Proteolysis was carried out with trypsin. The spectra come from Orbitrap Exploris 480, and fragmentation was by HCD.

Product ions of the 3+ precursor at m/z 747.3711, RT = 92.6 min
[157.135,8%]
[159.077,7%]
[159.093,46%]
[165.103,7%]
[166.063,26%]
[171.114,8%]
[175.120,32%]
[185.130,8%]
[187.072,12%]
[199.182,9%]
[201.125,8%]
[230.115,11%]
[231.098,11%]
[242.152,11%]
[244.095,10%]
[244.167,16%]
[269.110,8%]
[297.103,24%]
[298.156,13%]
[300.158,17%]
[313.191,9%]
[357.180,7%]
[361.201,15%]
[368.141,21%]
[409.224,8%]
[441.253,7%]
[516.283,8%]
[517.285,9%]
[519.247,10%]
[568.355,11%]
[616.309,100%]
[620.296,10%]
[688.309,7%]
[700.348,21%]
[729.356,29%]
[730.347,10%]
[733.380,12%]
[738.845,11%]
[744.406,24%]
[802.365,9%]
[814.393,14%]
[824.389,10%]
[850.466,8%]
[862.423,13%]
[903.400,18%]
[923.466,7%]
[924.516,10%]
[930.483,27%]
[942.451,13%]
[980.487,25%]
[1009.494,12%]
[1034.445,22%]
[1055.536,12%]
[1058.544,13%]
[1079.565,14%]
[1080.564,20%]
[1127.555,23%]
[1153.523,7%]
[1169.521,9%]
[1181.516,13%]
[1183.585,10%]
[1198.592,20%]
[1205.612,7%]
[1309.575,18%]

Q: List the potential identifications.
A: SAAKPIPTTGFC[Carbamidomethyl]FELTDEQK
Probability correct: 0.99
Next best: -

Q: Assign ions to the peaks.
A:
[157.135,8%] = unknown
[159.077,7%] = b2
[159.093,46%] = unknown
[165.103,7%] = unknown
[166.063,26%] = unknown
[171.114,8%] = unknown
[175.120,32%] = unknown
[185.130,8%] = unknown
[187.072,12%] = unknown
[199.182,9%] = unknown
[201.125,8%] = unknown
[230.115,11%] = b3
[231.098,11%] = unknown
[242.152,11%] = unknown
[244.095,10%] = unknown
[244.167,16%] = unknown
[269.110,8%] = unknown
[297.103,24%] = unknown
[298.156,13%] = unknown
[300.158,17%] = internal-PTT
[313.191,9%] = unknown
[357.180,7%] = internal-PTTG
[361.201,15%] = unknown
[368.141,21%] = unknown
[409.224,8%] = unknown
[441.253,7%] = unknown
[516.283,8%] = unknown
[517.285,9%] = unknown
[519.247,10%] = y4
[568.355,11%] = b6
[616.309,100%] = b12^2+
[620.296,10%] = y5
[688.309,7%] = unknown
[700.348,21%] = unknown
[729.356,29%] = unknown
[730.347,10%] = unknown
[733.380,12%] = y6
[738.845,11%] = unknown
[744.406,24%] = unknown
[802.365,9%] = unknown
[814.393,14%] = unknown
[824.389,10%] = unknown
[850.466,8%] = b9-17
[862.423,13%] = y7
[903.400,18%] = unknown
[923.466,7%] = unknown
[924.516,10%] = b10
[930.483,27%] = unknown
[942.451,13%] = unknown
[980.487,25%] = unknown
[1009.494,12%] = y8
[1034.445,22%] = unknown
[1055.536,12%] = unknown
[1058.544,13%] = unknown
[1079.565,14%] = unknown
[1080.564,20%] = unknown
[1127.555,23%] = unknown
[1153.523,7%] = unknown
[1169.521,9%] = y9
[1181.516,13%] = unknown
[1183.585,10%] = unknown
[1198.592,20%] = unknown
[1205.612,7%] = unknown
[1309.575,18%] = unknown